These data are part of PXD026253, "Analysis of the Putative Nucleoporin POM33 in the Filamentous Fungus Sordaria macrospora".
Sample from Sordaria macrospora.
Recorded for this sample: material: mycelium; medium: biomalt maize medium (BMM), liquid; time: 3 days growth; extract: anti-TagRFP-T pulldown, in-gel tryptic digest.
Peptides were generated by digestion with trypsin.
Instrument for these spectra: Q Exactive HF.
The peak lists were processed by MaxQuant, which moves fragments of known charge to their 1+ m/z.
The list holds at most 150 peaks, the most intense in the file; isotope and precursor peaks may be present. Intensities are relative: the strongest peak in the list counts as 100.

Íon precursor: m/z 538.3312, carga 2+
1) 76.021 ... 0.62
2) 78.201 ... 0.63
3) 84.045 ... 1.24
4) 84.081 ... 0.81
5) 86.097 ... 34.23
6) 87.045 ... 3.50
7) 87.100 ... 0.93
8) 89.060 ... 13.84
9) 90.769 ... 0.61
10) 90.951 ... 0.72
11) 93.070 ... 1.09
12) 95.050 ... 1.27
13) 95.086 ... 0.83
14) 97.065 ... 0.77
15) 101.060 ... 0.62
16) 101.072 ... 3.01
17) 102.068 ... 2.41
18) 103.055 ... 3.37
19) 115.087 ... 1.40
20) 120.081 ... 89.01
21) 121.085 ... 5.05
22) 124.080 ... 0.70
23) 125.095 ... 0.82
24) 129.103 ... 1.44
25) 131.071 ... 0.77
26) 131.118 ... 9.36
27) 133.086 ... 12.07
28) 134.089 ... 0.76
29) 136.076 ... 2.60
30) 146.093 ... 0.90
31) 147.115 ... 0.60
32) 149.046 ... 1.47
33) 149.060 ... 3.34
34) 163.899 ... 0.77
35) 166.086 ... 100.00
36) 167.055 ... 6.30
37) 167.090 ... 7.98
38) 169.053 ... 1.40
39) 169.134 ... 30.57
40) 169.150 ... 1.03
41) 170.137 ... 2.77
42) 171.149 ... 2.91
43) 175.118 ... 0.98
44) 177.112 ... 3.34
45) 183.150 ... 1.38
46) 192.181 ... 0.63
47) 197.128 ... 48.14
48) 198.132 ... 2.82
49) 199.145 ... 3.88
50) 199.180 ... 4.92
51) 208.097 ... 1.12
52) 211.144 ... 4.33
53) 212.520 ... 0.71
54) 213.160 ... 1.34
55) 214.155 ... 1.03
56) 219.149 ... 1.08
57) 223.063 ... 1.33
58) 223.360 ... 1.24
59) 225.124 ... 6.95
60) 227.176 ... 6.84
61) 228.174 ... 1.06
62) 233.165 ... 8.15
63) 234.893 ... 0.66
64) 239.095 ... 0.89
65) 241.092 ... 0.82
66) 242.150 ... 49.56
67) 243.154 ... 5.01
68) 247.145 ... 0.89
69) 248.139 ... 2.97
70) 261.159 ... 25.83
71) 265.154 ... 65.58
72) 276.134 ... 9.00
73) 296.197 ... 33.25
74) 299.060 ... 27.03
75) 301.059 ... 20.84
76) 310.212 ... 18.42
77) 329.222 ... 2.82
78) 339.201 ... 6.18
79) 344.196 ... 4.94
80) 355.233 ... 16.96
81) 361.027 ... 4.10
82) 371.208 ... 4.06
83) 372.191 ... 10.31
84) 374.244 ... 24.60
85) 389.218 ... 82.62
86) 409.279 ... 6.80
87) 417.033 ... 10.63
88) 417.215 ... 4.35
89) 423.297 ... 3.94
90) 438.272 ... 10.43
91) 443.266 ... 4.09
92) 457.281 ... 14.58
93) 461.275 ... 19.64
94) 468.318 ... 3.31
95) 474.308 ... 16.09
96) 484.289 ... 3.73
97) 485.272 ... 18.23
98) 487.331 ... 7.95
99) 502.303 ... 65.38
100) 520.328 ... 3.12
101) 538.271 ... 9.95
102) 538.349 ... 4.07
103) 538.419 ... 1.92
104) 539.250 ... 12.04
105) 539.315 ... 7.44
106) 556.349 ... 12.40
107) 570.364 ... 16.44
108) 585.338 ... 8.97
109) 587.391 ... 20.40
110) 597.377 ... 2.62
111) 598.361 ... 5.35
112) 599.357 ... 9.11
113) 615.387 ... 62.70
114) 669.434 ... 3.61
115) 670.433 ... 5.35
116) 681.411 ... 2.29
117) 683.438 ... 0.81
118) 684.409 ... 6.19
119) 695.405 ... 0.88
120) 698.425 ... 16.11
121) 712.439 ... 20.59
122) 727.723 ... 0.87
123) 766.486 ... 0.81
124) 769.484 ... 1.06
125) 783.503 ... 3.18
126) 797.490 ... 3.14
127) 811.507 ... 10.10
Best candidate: LQFLLPVVF, probability 99%
Calculated mass: 1074.6478 Da; Mass error: +0.1 ppm; Explained intensity: 73%; Backbone bonds with an ion: 7 of 8; Protein: Band 7 domain-containing protein (SMACR_07504, A0A8S8ZGI3); Location: 59-67; Observed mass: 1074.648 Da
Assignments: immonium Q-NH3 (84.045), immonium L/I (86.097), immonium L/I M+1 (87.100), immonium Q (101.072), immonium F (120.081), immonium F M+1 (121.085), y1+ (166.086), y1+ M+1 (167.090), internal-PV-CO (169.134), internal-PV-CO M+1 (170.137), internal-VV-CO (171.149), internal-LP-CO (183.150), internal-PV (197.128), internal-PV M+1 (198.132), internal-VV (199.145), internal-LL-CO (199.180), internal-LP (211.144), a2+ (214.155), b2-NH3+ (225.124), internal-LL (227.176), internal-FL-CO (233.165), b2+ (242.150), b2+ M+1 (243.154), y2-H2O+ (247.145), internal-QF-CO (248.139), internal-FL (261.159), y2+ (265.154), internal-QF (276.134), internal-PVV (296.197), internal-LPV (310.212), b3-H2O+ (371.208), b3-NH3+ (372.191), internal-FLL (374.244), b3+ (389.218), internal-LPVV (409.279), internal-LLPV (423.297), y4-H2O+ (443.266), y4+ (461.275), a4+ (474.308), b4-H2O+ (484.289), b4-NH3+ (485.272), b4+ (502.303), a5+ (587.391), b5-H2O+ (597.377), b5-NH3+ (598.361), b5+ (615.387), b6+ (712.439), b7+ (811.507)